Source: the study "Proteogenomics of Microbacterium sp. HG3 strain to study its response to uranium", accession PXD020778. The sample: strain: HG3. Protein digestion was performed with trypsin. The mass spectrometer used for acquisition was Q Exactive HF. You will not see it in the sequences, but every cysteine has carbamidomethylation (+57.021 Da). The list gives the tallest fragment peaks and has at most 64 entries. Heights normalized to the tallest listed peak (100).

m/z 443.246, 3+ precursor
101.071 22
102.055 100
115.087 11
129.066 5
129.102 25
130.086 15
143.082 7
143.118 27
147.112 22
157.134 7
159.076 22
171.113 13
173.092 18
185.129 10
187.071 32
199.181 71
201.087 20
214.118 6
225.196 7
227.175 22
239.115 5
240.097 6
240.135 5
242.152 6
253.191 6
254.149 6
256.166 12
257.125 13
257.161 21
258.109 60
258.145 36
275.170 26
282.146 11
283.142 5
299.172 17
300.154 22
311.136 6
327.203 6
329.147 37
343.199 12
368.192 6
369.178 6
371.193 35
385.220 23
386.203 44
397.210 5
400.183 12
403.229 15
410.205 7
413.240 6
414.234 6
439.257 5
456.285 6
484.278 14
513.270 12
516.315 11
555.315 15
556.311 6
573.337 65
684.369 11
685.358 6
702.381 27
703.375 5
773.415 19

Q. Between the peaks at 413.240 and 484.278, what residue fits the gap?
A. Delta = 71.038; match: alanine (A) (residue mass 71.037).

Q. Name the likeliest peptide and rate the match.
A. IIADAAAEGLQQK [99%]

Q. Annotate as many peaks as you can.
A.
Imm-E 102.055
a2 199.181
y5 573.337
internal ADA 258.109
y3-NH3 386.203
internal ADAA 329.147
y2-NH3 258.145
internal IADA 371.193
y6 702.381
y2 275.170
y1-H2O 129.102
y3-H2O 385.220
y1 147.112
b2 227.175
internal IAD 300.154
Imm-Q 101.071
y2-H2O 257.161
y7 773.415
internal GLQ 299.172
y1-NH3 130.086
b6 555.315
y3 403.229
b5 484.278
y4 516.315
y6-H2O 684.369
y5-NH3 556.311
y6-NH3 685.358
internal AAA 214.118
a5 456.285
b4 413.240